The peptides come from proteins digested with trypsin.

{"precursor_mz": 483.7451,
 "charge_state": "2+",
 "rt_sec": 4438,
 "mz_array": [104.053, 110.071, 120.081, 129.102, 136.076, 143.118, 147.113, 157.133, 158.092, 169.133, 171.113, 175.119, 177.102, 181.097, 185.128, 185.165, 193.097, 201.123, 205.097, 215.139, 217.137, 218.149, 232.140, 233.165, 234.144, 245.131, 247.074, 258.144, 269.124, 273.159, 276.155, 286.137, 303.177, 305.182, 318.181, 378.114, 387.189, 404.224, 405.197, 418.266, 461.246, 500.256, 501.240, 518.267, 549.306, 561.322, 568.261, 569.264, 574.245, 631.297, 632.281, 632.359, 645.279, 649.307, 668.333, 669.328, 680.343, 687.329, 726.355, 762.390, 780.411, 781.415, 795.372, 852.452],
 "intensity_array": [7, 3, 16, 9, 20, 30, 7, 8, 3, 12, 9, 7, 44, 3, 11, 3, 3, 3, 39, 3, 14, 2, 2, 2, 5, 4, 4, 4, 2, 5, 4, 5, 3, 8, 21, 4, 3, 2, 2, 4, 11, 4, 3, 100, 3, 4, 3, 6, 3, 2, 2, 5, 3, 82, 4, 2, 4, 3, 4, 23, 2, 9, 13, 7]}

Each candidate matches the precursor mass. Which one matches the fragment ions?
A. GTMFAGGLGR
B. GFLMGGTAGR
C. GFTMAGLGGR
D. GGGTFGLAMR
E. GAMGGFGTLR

GFLMGGTAGR, listed as B.

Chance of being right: 0.99
Assignments: 104.053 = imm M | 120.081 = imm F | 158.092 = y1-NH3 | 175.119 = y1 | 177.102 = a2 | 205.097 = b2 | 217.137 = int(LM-CO) | 232.140 = y2 | 245.131 = int(LM) | 303.177 = y3 | 318.181 = b3 | 404.224 = y4 | 461.246 = y5 | 500.256 = y6-H2O | 501.240 = y6-NH3 | 518.267 = y6 | 631.297 = y7-H2O | 632.281 = y7-NH3 | 649.307 = y7 | 762.390 = y8